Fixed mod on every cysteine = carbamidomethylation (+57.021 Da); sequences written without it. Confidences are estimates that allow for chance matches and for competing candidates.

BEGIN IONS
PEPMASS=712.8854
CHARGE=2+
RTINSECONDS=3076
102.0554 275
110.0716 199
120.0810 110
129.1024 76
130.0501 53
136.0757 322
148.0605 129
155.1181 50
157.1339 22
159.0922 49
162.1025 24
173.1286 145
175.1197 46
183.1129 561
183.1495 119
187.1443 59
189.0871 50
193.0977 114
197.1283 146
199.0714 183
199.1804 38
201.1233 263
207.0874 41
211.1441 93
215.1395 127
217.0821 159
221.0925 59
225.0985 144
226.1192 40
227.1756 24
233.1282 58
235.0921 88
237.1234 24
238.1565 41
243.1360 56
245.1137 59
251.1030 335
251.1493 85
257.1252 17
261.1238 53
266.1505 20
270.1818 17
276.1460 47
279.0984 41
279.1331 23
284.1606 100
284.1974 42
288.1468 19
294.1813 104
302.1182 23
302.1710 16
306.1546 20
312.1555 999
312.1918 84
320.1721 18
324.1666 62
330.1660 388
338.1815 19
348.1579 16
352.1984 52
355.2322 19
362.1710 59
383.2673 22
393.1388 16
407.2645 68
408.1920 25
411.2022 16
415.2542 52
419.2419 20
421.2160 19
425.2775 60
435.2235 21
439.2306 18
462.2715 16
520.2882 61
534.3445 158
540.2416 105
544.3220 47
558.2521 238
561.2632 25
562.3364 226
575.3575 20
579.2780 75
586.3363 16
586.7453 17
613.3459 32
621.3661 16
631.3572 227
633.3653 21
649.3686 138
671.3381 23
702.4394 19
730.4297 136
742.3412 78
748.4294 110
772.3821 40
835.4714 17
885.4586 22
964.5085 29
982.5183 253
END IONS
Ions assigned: 148.0605 is y1 +E; 235.0921 is y2 +S; 558.2521 is y5 +HSV; 671.3381 is y6 +L; 772.3821 is y7 +T; 885.4586 is y8 +L; 982.5183 is y9 +P; 201.1233 is b2 +LS; 330.1660 is b3 +E; 130.0501 is y1-H2O; 217.0821 is y2-H2O; 540.2416 is y5-H2O; 964.5085 is y9-H2O; 183.1129 is b2-H2O; 312.1555 is b3-H2O; 173.1286 is a2; 302.1710 is a3; 183.1495 is int IP-CO; 187.1443 is int LT-CO; 197.1283 is int LT-H2O; 207.0874 is int HS-H2O; 211.1441 is int IP; 215.1395 is int LT; 225.0985 is int HS; 243.1360 is int EI; 251.1493 is int LH; 294.1813 is int PLT-H2O; 306.1546 is int HSV-H2O; 312.1918 is int PLT; 320.1721 is int LHS-H2O; 324.1666 is int HSV; 338.1815 is int LHS; 352.1984 is int TLH; 425.2775 is int IPLT; 439.2306 is int TLHS; 562.3364 is int PLTLH; 649.3686 is int PLTLHS; 102.0554 is imm. E; 110.0716 is imm. H
Peptide call: LSEIPLTLHSVSE (near certain, 99%)
Modified residues: none
Theoretical neutral mass: 1423.7559 Da
Precursor mass error: +0.3 ppm
Cleavages seen: 9 of 12
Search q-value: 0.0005
From protein: Tyrosine-protein kinase BAZ1B (Baz1b, Q9Z277)
Precursor neutral mass: 1423.756 Da
Termini: one end was not made by the enzyme
Residues whose order the peaks leave open: L1-S2, H9-V11

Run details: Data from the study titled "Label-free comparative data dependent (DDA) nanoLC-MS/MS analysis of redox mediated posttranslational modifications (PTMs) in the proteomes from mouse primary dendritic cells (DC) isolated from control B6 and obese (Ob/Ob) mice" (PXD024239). Species sampled: Mus musculus. Splenic dendritic cells (Flt3-L expanded) lysed; reduced (TCEP), alkylated (iodoacetamide), digested with Lys-C, trypsin and Glu-C; C18 desalted. Easy nLC 1000, 120 min gradient, Q Exactive HF positive DDA top15 HCD; technical duplicates. The protein sample was treated with trypsin for digestion. Mass spectrometer: Q Exactive HF.